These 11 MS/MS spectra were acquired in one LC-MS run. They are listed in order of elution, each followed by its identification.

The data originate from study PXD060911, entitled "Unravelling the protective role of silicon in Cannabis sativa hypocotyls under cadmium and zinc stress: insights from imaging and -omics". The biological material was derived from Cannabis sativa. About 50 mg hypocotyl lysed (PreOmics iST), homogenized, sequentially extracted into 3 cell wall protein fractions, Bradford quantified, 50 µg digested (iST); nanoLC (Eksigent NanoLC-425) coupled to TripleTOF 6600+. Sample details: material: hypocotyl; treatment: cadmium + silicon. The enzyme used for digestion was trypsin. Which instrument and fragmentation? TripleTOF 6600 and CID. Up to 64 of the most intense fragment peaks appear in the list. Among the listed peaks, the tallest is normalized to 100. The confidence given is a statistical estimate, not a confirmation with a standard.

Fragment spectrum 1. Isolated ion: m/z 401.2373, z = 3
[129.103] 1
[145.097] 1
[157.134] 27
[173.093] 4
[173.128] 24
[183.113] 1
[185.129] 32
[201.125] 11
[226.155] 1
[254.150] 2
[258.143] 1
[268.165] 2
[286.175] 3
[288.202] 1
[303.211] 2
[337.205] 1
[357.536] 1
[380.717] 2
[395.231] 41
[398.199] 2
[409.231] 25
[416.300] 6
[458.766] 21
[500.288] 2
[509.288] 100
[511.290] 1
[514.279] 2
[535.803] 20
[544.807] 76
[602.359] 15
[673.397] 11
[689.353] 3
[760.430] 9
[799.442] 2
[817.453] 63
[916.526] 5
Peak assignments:
303.211  y_2+
416.300  y_3+
602.359  y_5+
673.397  y_6+
337.205  y_6++
760.430  y_7+
380.717  y_7++
817.453  y_8+
409.231  y_8++
916.526  y_9+
458.766  y_9++
509.288  y_10++
544.807  y_11++
185.129  b_2+
286.175  b_3+
129.103  y_1-H2O+
799.442  y_8-H2O+
500.288  y_10-H2O++
535.803  y_11-H2O++
268.165  b_3-H2O+
511.290  b_6-H2O+
157.134  a_2+
395.231  parent-H2O+++
145.097  internal AT-CO
173.093  internal AT
173.128  internal TV-CO
183.113  internal TV-H2O
201.125  internal TV
258.143  internal TVG
First choice: IATVGSAGEIRK
Certainty: 99%

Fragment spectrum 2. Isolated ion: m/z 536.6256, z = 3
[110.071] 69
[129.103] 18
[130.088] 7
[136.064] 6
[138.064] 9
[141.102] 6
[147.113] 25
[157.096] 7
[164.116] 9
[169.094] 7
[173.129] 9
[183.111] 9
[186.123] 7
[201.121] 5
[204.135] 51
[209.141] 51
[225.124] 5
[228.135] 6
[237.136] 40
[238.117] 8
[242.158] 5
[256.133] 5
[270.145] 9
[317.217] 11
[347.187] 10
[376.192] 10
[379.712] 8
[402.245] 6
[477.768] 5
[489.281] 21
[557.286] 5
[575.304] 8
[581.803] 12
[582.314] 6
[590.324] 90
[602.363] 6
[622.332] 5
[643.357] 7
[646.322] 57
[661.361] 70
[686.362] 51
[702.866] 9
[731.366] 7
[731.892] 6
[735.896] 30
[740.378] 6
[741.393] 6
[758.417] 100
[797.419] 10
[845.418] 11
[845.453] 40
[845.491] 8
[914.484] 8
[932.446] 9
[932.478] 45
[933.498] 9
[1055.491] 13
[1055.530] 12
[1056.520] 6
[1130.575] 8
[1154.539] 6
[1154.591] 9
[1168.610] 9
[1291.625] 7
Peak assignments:
147.113  y_1+
204.135  y_2+
317.217  y_3+
575.304  y_5+
1130.575  y_10+
622.332  y_11++
686.362  y_12++
735.896  y_13++
237.136  b_2+
581.803  b_10++
1291.625  b_11+
646.322  b_11++
702.866  b_12++
731.366  b_13++
129.103  y_1-H2O+
130.088  y_1-NH3+
186.123  y_2-H2O+
557.286  y_5-H2O+
347.187  b_3-H2O+
209.141  a_2+
228.135  internal VQ
110.071  imm H
First choice: HVQLAVRNDEELGK
Certainty: 99%

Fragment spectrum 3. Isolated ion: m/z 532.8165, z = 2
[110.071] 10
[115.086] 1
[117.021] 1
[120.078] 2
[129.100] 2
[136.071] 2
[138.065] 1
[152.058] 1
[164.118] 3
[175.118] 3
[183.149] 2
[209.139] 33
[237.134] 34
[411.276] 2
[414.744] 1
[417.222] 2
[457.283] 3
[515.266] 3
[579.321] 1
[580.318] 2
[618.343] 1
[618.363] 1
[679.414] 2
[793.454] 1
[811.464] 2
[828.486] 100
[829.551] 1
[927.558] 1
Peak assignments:
175.118  y_1+
618.363  y_6+
828.486  y_8+
414.744  y_8++
927.558  y_9+
237.134  b_2+
811.464  y_8-NH3+
209.139  a_2+
110.071  imm H
First choice: HVPITIAGTR
Certainty: 90%

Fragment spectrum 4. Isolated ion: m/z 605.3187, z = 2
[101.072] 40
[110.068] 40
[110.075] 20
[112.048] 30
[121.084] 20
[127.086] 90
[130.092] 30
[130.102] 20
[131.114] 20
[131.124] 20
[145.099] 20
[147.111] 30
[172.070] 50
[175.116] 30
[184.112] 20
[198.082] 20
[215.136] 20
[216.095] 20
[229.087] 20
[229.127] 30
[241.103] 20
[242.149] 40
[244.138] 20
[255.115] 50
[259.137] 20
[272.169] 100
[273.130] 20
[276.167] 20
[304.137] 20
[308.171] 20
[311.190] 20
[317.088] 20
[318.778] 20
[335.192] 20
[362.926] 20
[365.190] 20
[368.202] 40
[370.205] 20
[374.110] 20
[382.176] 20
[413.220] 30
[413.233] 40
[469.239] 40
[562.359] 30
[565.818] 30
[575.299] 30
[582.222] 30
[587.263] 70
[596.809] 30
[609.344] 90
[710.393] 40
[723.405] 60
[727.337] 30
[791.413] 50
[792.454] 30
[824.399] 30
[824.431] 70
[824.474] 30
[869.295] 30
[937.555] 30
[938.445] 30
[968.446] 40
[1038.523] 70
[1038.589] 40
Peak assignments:
175.116  y_1+
272.169  y_2+
727.337  y_6+
242.149  b_2+
370.205  b_3+
938.445  b_8+
596.809  parent-NH3++
First choice: LQQLENPDPR
Certainty: 90%

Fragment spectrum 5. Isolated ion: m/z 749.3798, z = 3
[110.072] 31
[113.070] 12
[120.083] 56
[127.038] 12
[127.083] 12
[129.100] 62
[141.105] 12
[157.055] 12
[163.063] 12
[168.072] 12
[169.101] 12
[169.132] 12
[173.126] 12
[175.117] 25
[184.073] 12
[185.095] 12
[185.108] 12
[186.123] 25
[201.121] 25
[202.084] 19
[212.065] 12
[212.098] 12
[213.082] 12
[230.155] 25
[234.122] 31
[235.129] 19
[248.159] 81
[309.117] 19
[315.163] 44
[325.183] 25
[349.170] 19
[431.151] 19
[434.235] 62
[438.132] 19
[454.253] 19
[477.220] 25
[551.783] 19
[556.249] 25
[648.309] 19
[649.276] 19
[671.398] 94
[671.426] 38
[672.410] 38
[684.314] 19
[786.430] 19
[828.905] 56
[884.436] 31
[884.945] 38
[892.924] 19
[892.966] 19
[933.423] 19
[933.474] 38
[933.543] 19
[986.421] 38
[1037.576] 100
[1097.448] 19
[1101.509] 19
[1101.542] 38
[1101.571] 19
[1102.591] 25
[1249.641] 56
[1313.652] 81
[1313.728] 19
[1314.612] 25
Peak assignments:
248.159  y_2+
671.398  y_6+
786.430  y_7+
1101.571  y_10+
828.905  y_16++
892.924  y_17++
201.121  b_2+
315.163  b_3+
933.474  b_9+
1313.652  b_13+
129.100  y_1-H2O+
1249.641  y_12-CH4SO+
648.309  y_12-H2O++
884.436  y_17-NH3++
173.126  a_2+
325.183  internal PNL
120.083  imm F
884.945  y_17-NH3++ M+1
First choice: LSNFQGTGKPDPAM(ox)DPNLVTK
Certainty: 90%

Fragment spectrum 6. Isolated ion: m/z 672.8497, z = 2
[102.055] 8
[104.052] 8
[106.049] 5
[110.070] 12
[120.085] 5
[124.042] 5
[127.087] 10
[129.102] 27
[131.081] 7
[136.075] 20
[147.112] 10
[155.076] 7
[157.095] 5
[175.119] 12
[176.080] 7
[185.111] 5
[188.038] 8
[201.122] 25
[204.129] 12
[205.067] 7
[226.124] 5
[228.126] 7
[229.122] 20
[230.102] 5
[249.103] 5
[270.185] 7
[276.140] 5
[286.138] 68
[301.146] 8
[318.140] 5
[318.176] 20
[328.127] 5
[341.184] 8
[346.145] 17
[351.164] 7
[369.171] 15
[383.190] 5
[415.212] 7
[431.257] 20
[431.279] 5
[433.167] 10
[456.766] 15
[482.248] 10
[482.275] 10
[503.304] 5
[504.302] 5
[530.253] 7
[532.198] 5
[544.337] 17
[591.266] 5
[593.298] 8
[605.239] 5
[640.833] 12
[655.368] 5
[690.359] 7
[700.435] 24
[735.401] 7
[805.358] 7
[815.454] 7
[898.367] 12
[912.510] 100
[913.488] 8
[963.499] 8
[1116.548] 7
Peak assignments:
147.112  y_1+
318.176  y_3+
431.257  y_4+
544.337  y_5+
700.435  y_7+
815.454  y_8+
912.510  y_9+
456.766  y_9++
1116.548  y_11+
229.122  b_2+
286.138  b_3+
433.167  b_4+
129.102  y_1-H2O+
301.146  y_3-NH3+
201.122  a_2+
157.095  internal GV
104.052  imm M
First choice: DLGM(ox)PDGVLINGK
Certainty: 99%

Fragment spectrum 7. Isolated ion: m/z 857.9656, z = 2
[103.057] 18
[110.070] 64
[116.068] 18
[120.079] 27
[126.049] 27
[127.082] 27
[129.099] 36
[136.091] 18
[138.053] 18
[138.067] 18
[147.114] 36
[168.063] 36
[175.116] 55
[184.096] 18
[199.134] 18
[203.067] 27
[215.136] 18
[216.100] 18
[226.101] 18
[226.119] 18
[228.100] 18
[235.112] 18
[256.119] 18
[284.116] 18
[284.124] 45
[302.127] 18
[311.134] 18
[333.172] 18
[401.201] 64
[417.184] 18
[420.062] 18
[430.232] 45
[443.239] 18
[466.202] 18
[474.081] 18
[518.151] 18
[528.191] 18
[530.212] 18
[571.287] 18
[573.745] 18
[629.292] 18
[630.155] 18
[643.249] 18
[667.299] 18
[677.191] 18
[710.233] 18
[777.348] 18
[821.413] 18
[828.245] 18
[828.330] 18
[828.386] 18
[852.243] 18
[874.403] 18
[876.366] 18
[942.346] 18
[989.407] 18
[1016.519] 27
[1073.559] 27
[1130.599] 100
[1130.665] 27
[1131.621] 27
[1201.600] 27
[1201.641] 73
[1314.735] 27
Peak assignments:
175.116  y_1+
430.232  y_4+
1073.559  y_10+
1130.599  y_11+
1201.641  y_12+
1314.735  y_13+
203.067  b_2+
401.201  b_4+
284.124  b_3-H2O+
First choice: DSVVLAGGPNYIVPTGR
Certainty: 90%

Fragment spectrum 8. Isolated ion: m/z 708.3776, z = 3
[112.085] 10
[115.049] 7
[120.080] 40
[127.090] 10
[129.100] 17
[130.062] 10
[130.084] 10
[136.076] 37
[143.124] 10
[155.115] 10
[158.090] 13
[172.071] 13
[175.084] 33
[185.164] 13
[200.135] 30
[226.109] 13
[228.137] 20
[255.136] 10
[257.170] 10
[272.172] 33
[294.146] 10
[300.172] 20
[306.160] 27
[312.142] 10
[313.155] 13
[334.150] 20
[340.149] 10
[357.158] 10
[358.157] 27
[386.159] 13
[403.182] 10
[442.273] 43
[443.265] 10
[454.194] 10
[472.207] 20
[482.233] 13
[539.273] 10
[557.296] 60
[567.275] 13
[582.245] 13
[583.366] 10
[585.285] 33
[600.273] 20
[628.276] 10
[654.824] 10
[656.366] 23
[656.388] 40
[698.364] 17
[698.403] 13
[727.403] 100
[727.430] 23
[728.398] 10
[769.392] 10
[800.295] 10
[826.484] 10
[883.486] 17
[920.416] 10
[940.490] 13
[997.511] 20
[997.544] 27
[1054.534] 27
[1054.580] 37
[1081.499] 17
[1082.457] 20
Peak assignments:
272.172  y_2+
442.273  y_4+
557.296  y_5+
656.366  y_6+
727.403  y_7+
826.484  y_8+
883.486  y_9+
997.544  y_11+
1054.580  y_12+
228.137  b_2+
472.207  b_4+
585.285  b_5+
698.364  b_6+
158.090  y_1-NH3+
654.824  y_16-H2O++
340.149  b_3-NH3+
454.194  b_4-H2O+
567.275  b_5-H2O+
115.049  internal GG
172.071  internal GGG
358.157  internal IED
112.085  imm R-NH3
First choice: NIEDLIVSGGAGGGGVAVDAVPR
Certainty: 99%

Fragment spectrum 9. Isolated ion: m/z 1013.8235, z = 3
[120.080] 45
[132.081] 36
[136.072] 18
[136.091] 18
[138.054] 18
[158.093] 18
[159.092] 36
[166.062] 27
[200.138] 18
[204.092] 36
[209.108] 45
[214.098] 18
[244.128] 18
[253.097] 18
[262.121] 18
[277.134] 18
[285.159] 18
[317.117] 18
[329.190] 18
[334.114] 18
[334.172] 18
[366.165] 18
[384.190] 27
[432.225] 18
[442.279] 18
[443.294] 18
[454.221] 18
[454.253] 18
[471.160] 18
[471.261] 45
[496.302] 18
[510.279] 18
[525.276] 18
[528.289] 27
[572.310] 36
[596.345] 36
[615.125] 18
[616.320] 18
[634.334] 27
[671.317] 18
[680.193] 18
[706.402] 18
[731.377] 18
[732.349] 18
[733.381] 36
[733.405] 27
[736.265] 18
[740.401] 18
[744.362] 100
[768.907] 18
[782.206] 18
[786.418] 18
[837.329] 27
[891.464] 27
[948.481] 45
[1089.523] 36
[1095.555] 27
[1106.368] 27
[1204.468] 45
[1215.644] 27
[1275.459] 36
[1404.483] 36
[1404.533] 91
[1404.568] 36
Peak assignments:
471.261  y_4+
572.310  y_5+
744.362  y_7+
1204.468  y_11+
1404.568  y_13+
634.334  b_6+
733.405  b_7+
891.464  b_9+
948.481  b_10+
1095.555  b_11+
768.907  b_15++
158.093  y_1-NH3+
616.320  b_6-H2O+
786.418  b_8-H2O+
120.080  imm F
First choice: AHPNTLVASGFLTNLVEADDDDGDTPAQR
Certainty: 90%

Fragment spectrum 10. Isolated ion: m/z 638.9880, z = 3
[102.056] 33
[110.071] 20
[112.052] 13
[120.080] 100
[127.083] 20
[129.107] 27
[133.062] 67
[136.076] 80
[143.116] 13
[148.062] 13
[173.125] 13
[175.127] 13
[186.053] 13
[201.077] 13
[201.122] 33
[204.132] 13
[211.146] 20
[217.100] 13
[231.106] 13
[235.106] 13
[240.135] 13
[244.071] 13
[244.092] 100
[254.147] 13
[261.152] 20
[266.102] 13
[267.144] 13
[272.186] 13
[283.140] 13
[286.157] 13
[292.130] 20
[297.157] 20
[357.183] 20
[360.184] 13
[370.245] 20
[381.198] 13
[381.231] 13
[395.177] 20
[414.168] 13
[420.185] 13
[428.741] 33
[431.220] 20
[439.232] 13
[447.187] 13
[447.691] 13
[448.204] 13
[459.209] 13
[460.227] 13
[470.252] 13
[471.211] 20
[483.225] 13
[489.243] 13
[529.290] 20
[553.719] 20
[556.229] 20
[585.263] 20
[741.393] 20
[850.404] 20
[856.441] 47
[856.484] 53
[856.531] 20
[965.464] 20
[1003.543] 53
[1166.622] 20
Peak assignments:
856.484  y_7+
428.741  y_7++
1003.543  y_8+
1166.622  y_9+
244.092  b_2+
357.183  b_3+
267.144  y_2-NH3+
741.393  y_6-H2O+
483.225  b_5-H2O+
292.130  internal GSF
110.071  imm H
120.080  imm F
136.076  imm Y
First choice: DQIGSFTYFPSLQFHK
Certainty: 90%

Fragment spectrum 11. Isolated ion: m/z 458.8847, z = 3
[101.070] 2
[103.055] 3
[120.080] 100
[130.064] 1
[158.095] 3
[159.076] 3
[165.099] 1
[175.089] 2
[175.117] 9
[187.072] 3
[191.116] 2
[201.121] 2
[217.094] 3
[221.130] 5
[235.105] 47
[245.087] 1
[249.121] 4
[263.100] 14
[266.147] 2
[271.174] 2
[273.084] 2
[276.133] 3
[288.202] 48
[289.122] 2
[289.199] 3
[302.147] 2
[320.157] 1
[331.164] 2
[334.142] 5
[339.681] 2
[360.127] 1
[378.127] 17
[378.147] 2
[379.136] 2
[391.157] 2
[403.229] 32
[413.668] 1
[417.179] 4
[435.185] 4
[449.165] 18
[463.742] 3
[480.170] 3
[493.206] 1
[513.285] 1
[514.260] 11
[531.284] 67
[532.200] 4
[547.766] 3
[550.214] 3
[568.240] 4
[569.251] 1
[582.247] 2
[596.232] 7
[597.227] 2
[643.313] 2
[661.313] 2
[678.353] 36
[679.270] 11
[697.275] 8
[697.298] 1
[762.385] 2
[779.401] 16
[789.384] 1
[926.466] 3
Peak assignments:
175.117  y_1+
288.202  y_2+
403.229  y_3+
531.284  y_4+
266.147  y_4++
678.353  y_5+
339.681  y_5++
779.401  y_6+
926.466  y_7+
463.742  y_7++
263.100  b_2+
378.127  b_3+
449.165  b_4+
596.232  b_5+
697.275  b_6+
271.174  y_2-NH3+
514.260  y_4-NH3+
331.164  y_5-NH3++
547.766  y_9-H2O++
679.270  b_6-H2O+
235.105  a_2+
568.240  a_5+
159.076  internal DA-CO
187.072  internal DA
249.121  internal FT
276.133  internal FQ
302.147  internal AFT-H2O
320.157  internal AFT
391.157  internal FQD
435.185  internal DAFT
101.070  imm Q
120.080  imm F
First choice: DFDAFTFQDLR
Certainty: 99%